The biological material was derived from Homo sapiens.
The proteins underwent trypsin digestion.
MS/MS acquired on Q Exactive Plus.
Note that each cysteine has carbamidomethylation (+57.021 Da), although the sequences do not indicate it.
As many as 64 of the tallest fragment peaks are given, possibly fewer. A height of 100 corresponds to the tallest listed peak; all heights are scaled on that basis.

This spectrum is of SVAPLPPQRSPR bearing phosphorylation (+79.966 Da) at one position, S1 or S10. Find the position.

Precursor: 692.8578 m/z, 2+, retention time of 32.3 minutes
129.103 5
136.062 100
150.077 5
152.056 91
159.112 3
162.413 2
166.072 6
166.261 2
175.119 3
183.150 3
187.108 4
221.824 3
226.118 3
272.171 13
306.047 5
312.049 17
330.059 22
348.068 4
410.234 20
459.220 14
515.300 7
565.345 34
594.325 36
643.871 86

Modification site S10, peptide SVAPLPPQRS(ph)PR. A fit to b2 at 187.108 and y7 2+ at 459.220 is obtained with S10 and not with S1.

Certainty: firm
Annotated peaks: y1 (175.119), y2 (272.171), y7 2+ (459.220), b2 (187.108), y7-H3PO4 2+ (410.234), y9-H3PO4 2+ (515.300), a2 (159.112), precursor-H3PO4 2+ (643.871)